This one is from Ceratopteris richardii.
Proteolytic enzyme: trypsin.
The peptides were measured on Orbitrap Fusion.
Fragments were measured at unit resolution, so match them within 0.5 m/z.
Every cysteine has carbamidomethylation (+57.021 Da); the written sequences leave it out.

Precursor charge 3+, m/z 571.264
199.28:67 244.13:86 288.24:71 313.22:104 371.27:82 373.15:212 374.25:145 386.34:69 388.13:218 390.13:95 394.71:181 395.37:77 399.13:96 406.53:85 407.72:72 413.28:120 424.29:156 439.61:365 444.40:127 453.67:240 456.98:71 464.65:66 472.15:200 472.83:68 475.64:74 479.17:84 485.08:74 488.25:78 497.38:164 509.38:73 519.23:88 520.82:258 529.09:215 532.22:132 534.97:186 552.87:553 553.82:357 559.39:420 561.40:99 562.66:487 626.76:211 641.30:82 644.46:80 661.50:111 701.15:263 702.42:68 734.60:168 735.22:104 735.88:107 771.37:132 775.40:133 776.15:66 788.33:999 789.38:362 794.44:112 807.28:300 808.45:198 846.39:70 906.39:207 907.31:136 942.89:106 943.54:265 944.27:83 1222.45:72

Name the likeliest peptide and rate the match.
ENSEEHVVSGDGVPEK
Probability correct: 99%

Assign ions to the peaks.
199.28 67 ?
244.13 86 b2
288.24 71 ?
313.22 104 ?
371.27 82 ?
373.15 212 y3
374.25 145 ?
386.34 69 ?
388.13 218 ?
390.13 95 ?
394.71 181 y8^2+
395.37 77 ?
399.13 96 ?
406.53 85 ?
407.72 72 ?
413.28 120 b7^2+
424.29 156 ?
439.61 365 ?
444.40 127 y9^2+
453.67 240 b8-18^2+
456.98 71 ?
464.65 66 ?
472.15 200 y4
472.83 68 ?
475.64 74 ?
479.17 84 ?
485.08 74 ?
488.25 78 ?
497.38 164 ?
509.38 73 ?
519.23 88 ?
520.82 258 ?
529.09 215 y5
532.22 132 ?
534.97 186 b10^2+
552.87 553 ?
553.82 357 ?
559.39 420 ?
561.40 99 ?
562.66 487 y11^2+
626.76 211 y12^2+
641.30 82 ?
644.46 80 y6
661.50 111 ?
701.15 263 y7
702.42 68 ?
734.60 168 y14^2+
735.22 104 ?
735.88 107 ?
771.37 132 ?
775.40 133 ?
776.15 66 ?
788.33 999 y8
789.38 362 y8 isotope
794.44 112 ?
807.28 300 b7-18
808.45 198 b7-18 isotope
846.39 70 ?
906.39 207 b8-18
907.31 136 b8-18 isotope
942.89 106 ?
943.54 265 ?
944.27 83 ?
1222.45 72 b12-18

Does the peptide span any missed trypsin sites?
Missed sites: 0.

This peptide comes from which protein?
Uncharacterized protein (KP509_37G060700, A0A8T2Q9V6), residues 1543 to 1558.